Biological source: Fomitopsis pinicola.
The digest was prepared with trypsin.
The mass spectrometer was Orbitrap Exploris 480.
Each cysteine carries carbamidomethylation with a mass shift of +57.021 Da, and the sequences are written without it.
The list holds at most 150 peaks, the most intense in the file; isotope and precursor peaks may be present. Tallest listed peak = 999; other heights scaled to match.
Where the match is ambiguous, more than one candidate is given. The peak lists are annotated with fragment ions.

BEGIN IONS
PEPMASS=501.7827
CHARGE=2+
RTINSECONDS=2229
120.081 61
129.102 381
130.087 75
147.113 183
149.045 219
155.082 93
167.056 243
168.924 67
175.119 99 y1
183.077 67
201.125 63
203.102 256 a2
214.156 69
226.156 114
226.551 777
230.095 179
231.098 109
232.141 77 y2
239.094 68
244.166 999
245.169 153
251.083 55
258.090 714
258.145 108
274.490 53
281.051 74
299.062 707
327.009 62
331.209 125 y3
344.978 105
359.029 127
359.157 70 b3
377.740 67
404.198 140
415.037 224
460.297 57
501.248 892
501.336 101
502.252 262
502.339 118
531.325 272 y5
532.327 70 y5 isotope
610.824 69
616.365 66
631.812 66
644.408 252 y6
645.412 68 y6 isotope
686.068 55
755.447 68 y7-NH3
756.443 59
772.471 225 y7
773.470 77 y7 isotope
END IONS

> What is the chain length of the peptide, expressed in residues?
Peptide length = 9 residues.

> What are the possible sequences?
TEQLSLVGR (99%)